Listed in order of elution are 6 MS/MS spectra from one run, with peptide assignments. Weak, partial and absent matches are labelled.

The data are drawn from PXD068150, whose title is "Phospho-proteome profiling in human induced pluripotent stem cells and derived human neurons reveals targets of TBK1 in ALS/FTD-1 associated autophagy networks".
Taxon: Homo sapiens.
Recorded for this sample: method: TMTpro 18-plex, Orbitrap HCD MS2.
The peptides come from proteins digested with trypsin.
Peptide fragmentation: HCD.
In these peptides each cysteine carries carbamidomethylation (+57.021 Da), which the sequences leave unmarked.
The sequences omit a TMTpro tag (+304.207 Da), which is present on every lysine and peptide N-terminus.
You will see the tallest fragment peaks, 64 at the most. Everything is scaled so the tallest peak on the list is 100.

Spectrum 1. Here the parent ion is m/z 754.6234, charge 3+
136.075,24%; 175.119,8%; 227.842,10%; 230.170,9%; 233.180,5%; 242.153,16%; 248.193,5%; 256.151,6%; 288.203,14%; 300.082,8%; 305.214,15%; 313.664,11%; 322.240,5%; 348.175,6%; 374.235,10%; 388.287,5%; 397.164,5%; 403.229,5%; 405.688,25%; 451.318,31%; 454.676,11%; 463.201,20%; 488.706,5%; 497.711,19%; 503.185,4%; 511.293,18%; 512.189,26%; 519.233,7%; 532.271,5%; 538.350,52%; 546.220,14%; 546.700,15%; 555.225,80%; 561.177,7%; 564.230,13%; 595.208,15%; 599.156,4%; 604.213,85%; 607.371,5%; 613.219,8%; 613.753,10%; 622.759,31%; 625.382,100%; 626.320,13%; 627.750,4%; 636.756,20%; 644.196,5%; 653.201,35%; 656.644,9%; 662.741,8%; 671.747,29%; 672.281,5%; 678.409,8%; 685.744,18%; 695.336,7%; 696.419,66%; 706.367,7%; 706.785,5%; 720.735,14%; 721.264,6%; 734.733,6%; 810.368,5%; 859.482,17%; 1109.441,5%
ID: S[Phospho]HDS[Phospho]DDS[Phospho]DYASSK
Est. probability: 98%
Alternative assignments: none found
Ion assignments:
- 451.318: y1
- 538.350: y2
- 625.382: y3
- 696.419: y4
- 859.482: y5
- 561.177: b6++
- 607.371: y3-H2O
- 678.409: y4-H2O
- 511.293: b2-H3PO4
- 256.151: b2-H3PO4++
- 626.320: b3-H3PO4
- 313.664: b3-H3PO4++
- 397.164: b4-H3PO4++
- 454.676: b5-H3PO4++
- 512.189: b6-H3PO4++
- 653.201: b8-H3PO4++
- 734.733: b9-H3PO4++
- 136.075: imm. Y
- 305.214: intact tag

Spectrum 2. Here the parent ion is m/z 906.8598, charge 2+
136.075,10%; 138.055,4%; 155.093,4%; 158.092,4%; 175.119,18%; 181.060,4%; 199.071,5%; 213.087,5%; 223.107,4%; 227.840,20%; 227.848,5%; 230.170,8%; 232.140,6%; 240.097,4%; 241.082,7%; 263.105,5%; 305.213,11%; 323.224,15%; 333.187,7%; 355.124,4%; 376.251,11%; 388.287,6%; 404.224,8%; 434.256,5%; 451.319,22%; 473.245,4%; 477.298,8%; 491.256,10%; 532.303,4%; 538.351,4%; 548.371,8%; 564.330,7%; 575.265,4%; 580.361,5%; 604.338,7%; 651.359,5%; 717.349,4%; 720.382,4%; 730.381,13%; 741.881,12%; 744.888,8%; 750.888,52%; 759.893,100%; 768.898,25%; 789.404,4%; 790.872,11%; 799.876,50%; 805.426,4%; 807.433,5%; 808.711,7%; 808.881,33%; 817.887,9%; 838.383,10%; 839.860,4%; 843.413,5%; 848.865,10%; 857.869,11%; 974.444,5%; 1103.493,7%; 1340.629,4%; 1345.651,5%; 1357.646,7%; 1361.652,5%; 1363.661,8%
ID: ATSSS[Phospho]S[Phospho]GS[Phospho]LSATGR
Est. probability: 85%
Alternative assignments: ATSS[Phospho]SS[Phospho]GS[Phospho]LSATGR (confidence 10%)
Same sequence; the site is what is uncertain.
Ion assignments (best match):
- 175.119: y1
- 232.140: y2
- 333.187: y3
- 404.224: y4
- 491.256: y5
- 604.338: y6
- 376.251: b1
- 477.298: b2
- 564.330: b3
- 651.359: b4
- 158.092: y1-NH3
- 473.245: y5-H2O
- 730.381: y8-H3PO4
- 720.382: b5-H3PO4
- 857.869: p-H3PO4++
- 305.213: intact tag

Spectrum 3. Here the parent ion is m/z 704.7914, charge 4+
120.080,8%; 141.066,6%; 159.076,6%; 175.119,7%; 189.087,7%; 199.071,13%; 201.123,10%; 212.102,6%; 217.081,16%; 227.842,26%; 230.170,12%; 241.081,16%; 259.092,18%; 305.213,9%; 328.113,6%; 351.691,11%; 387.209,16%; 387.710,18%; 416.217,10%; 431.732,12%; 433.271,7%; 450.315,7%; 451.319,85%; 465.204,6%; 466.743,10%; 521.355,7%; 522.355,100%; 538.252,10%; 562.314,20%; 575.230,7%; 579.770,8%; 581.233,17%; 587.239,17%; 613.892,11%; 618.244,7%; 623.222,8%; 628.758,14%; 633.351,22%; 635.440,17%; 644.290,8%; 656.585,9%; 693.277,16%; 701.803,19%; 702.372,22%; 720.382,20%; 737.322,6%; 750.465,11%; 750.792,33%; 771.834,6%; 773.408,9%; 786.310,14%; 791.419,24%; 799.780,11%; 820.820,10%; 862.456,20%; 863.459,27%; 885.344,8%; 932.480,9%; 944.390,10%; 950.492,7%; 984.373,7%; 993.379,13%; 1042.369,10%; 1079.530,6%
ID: GRES[Phospho]DEDT[Phospho]EDAS[Phospho]ETDLAK
Est. probability: 55%
Alternative assignments: GRES[Phospho]DEDT[Phospho]EDASET[Phospho]DLAK (confidence 40%)
Same sequence; the site is what is uncertain.
Ion assignments (best match):
- 451.319: y1
- 522.355: y2
- 635.440: y3
- 750.465: y4
- 465.204: b5++
- 587.239: b7++
- 799.780: b10++
- 993.379: y14-NH3++
- 416.217: b5-H3PO4++
- 538.252: b7-H3PO4++
- 628.758: b8-H3PO4++
- 693.277: b9-H3PO4++
- 750.792: b10-H3PO4++
- 786.310: b11-H3PO4++
- 1042.369: b15-H3PO4++
- 305.213: intact tag

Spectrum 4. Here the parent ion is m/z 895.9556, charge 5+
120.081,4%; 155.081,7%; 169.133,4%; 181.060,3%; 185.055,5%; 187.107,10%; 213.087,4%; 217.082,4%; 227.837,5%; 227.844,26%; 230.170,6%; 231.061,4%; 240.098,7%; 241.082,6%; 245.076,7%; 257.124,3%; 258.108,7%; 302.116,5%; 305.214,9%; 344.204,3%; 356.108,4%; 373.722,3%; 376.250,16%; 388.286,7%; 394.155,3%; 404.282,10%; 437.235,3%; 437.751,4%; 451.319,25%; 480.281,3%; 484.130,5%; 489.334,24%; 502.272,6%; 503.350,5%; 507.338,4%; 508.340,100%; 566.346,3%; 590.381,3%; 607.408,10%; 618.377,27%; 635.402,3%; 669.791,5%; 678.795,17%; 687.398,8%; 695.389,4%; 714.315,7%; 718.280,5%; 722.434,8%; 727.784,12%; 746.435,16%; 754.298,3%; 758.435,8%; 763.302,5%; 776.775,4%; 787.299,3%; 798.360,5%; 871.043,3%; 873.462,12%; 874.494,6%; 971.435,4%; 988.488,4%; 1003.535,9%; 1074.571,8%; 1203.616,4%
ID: ALEQQEAES[Phospho]DS[Phospho]S[Phospho]DT[Phospho]EEKDDDDDDEEDVGK
Est. probability: 70%
Alternative assignments: none found
Ion assignments:
- 451.319: y1
- 508.340: y2
- 607.408: y3
- 722.434: y4
- 376.250: b1
- 489.334: b2
- 618.377: b3
- 746.435: b4
- 874.494: b5
- 1003.535: b6
- 1074.571: b7
- 1203.616: b8
- 590.381: a3
- 217.082: internal-DE-CO
- 231.061: internal-DD
- 240.098: internal-EQ-H2O
- 245.076: internal-DE
- 257.124: internal-QQ
- 258.108: internal-EQ
- 305.214: intact tag

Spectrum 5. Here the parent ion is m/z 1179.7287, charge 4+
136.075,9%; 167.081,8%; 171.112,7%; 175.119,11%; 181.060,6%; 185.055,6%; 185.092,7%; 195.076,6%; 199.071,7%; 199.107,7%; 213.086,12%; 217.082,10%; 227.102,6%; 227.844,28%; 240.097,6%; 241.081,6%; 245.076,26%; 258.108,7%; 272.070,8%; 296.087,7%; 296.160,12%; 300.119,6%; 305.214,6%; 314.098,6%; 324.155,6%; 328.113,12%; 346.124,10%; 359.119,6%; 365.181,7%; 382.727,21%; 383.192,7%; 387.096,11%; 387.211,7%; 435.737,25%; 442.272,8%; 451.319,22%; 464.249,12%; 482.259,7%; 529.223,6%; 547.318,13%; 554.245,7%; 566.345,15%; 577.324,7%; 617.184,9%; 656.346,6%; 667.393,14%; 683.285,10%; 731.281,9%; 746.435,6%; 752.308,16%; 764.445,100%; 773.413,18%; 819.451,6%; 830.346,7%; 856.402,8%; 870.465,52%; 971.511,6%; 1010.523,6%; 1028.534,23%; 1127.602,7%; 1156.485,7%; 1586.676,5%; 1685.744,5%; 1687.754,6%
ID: unknown

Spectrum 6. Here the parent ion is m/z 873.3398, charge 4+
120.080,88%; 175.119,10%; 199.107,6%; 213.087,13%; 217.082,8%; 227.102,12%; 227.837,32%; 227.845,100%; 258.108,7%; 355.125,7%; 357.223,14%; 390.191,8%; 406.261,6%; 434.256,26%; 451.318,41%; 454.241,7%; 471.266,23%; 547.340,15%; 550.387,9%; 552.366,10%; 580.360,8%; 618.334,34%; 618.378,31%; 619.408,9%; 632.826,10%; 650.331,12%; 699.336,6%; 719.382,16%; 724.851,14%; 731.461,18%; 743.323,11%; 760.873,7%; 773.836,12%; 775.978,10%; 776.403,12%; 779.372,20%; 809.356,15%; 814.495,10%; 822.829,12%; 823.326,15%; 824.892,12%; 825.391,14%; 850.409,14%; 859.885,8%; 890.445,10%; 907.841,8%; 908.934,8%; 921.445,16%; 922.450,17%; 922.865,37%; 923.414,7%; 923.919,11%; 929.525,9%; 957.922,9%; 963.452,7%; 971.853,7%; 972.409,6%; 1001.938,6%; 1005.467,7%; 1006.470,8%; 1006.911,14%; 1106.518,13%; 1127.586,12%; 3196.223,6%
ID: ETDEAAFEPDYNES[Phospho]DS[Phospho]ES[Phospho]NVS[Phospho]VK
Est. probability: 40%
Alternative assignments: ETDEAAFEPDY[Phospho]NESDS[Phospho]ES[Phospho]NVS[Phospho]VK (confidence 15%); ETDEAAFEPDY[Phospho]NES[Phospho]DS[Phospho]ESNVS[Phospho]VK (confidence 15%); ETDEAAFEPDY[Phospho]NES[Phospho]DSES[Phospho]NVS[Phospho]VK (confidence 10%)
Same sequence; the site is what is uncertain.
Ion assignments (best match):
- 451.318: y1
- 550.387: y2
- 434.256: b1
- 650.331: b3
- 779.372: b4
- 850.409: b5
- 921.445: b6
- 619.408: y3-H3PO4
- 406.261: a1
- 120.080: imm. F
- 922.450: b6 isotope